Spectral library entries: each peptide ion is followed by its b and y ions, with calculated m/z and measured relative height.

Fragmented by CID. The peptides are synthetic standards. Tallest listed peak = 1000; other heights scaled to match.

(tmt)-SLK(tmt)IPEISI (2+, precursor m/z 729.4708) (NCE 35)
[317.202, 20] [b1]
[332.218, 10] [y3]
[430.286, 30] [b2]
[450.818, 260] [b4^2+]
[499.344, 20] [b5^2+]
[558.313, 100] [y5]
[563.865, 1000] [b6^2+]
[620.407, 640] [b7^2+]
[663.924, 400] [b8^2+]
[671.397, 40] [y6]
[787.544, 140] [b3]
[900.628, 290] [b4]
[1028.655, 50] [y7]
[1126.724, 30] [b6]
[1141.739, 30] [y8]
[1239.808, 10] [b7]

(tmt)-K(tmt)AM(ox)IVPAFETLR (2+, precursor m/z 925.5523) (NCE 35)
[288.203, 30] [y2]
[389.251, 360] [y3]
[518.293, 30] [y4]
[587.428, 710] [b1]
[593.375, 20] [b7^2+]
[632.342, 10] [y11^2+]
[658.465, 330] [b2]
[665.362, 90] [y5]
[666.909, 120] [b8^2+]
[731.431, 90] [b9^2+]
[736.399, 90] [y6]
[781.954, 110] [b10^2+]
[805.501, 170] [b3]
[833.452, 1000] [y7]
[838.497, 170] [b11^2+]
[918.585, 150] [b4]
[932.520, 270] [y8]
[1017.653, 740] [b5]
[1045.604, 140] [y9]
[1114.706, 10] [b6]
[1185.743, 70] [b7]
[1192.639, 130] [y10]
[1263.677, 500] [y11]
[1332.811, 70] [b8]
[1461.854, 290] [b9]
[1562.902, 70] [b10]
[1675.986, 170] [b11]

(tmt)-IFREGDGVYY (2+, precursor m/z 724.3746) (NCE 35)
[343.254, 40] [b1]
[345.145, 70] [y2]
[416.748, 10] [b5^2+]
[474.261, 1000] [b6^2+]
[490.323, 30] [b2]
[502.772, 60] [b7^2+]
[552.306, 170] [b8^2+]
[553.251, 30] [y9^2+]
[616.261, 10] [y5]
[633.838, 720] [b9^2+]
[646.424, 20] [b3]
[775.466, 40] [b4]
[947.515, 40] [b6]
[958.427, 10] [y8]
[1004.536, 20] [b7]
[1103.605, 110] [b8]
[1105.495, 100] [y9]
[1266.668, 10] [b9]